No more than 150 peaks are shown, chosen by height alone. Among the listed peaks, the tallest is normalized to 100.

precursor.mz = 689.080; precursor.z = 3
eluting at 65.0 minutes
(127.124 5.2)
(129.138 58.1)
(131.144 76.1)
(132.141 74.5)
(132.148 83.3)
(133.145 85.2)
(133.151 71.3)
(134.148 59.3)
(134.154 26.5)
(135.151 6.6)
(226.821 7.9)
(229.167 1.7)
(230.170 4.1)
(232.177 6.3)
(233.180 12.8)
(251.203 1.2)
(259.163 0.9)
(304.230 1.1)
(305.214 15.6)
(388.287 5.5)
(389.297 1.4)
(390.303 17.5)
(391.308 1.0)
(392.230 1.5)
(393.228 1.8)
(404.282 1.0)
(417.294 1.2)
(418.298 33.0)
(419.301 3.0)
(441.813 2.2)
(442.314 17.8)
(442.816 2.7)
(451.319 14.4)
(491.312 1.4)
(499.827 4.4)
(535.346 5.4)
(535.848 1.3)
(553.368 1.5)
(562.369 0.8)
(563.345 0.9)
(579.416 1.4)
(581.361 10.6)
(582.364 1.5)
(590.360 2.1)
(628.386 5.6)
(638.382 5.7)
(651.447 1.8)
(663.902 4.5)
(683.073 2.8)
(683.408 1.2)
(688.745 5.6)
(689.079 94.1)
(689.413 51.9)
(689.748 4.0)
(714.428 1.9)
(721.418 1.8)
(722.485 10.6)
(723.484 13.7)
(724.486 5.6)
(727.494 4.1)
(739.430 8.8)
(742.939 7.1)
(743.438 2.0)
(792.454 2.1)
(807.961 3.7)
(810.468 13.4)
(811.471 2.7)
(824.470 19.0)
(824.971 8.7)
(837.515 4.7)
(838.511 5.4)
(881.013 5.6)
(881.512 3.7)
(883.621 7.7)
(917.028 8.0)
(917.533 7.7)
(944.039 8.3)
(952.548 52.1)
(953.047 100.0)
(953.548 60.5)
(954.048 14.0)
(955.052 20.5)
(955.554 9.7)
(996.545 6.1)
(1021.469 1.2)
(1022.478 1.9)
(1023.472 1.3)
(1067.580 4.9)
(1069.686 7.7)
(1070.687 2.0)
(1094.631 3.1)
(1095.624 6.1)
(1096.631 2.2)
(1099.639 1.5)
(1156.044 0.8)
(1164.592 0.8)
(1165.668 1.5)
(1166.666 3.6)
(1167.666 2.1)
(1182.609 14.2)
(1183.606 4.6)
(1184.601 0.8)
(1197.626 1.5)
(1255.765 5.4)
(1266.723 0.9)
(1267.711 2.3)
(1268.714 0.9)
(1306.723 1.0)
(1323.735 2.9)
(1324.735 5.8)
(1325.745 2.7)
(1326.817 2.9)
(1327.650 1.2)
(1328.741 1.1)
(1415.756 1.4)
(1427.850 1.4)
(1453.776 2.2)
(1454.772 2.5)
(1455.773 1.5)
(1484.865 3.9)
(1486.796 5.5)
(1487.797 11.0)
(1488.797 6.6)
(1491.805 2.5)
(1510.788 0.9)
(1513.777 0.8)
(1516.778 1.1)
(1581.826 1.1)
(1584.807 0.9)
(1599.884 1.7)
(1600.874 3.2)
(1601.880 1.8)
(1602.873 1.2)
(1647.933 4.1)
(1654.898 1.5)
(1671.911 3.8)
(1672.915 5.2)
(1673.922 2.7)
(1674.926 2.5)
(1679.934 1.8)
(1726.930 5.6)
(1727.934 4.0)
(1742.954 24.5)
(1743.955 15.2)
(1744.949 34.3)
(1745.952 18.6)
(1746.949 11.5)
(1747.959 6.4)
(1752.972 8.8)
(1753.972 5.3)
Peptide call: (tmtpro)-IYGTAWADK(tmtpro)K(tmtpro) (0.99)
Mods: a TMTpro tag on the N-terminus, a TMTpro tag on K9 and a TMTpro tag on K10
Monoisotopic mass: 2064.2189 Da
Matched intensity: 60%
Cleavages seen: 9 of 9
Matched peaks: tag reporter (127.124), tag reporter (129.138), tag reporter (131.144), tag reporter (132.141), tag reporter (132.148), tag reporter (133.145), tag reporter (133.151), tag reporter (134.148), tag reporter (134.154), tag reporter (135.151), cleaved tag (305.214), a1 (390.303), a1 M+1 (391.308), b1 (418.298), b1 M+1 (419.301), y2++ (442.314), y2++ M+1 (442.816), y1 (451.319), y3-NH3++ (491.312), y3++ (499.827), y4++ (535.346), y4++ M+1 (535.848), a2 (553.368), b2-H2O (563.345), b2 (581.361), b2 M+1 (582.364), y5++ (628.386), b3 (638.382), y6++ (663.902), prec-H2O+++ (683.073), prec-H2O+++ M+1 (683.408), prec+++ (689.079), prec+++ M+1 (689.413), prec+++ M+2 (689.748), y7++ (714.428), b4-H2O (721.418), b4 (739.430), y8++ (742.939), y8++ M+1 (743.438), b5-H2O (792.454), b9++ (807.961), b5 (810.468), b5 M+1 (811.471), y9++ (824.470), y9++ M+1 (824.971), y2 (883.621), b6 (996.545), b7 (1067.580), y4 (1069.686), y4 M+1 (1070.687), b8-H2O (1164.592), b8 (1182.609), b8 M+1 (1183.606), b8 M+2 (1184.601), y5 (1255.765), y7 (1427.850), y8 (1484.865), y9 (1647.933)

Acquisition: Proteins were proteolysed with trypsin. Note that the instrument was Orbitrap Fusion Lumos.